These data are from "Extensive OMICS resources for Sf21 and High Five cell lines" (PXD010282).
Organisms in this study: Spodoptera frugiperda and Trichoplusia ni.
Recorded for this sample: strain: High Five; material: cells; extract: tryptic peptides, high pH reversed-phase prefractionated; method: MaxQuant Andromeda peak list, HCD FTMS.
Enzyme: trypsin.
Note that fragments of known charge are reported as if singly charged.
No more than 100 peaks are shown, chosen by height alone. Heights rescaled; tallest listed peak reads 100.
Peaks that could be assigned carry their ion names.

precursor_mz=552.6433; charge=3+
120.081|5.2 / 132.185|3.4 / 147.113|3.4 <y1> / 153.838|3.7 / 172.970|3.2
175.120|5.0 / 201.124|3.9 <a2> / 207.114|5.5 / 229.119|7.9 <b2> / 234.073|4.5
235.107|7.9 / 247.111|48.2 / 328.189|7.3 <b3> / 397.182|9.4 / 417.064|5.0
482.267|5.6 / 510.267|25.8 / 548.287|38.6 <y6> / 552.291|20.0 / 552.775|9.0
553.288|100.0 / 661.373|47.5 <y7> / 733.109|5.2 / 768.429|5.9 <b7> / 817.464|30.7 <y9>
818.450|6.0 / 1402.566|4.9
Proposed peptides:
- LDVLVNNAGVIGMGGVK (prob. 0.90)
PTMs: none
Formula: C72H126N20O22S
Mass error: +0.3 ppm
Share of listed intensity explained: 34%
Residues the ladder does not order: L1-D2, L4-N7, G9-V10, G12-V16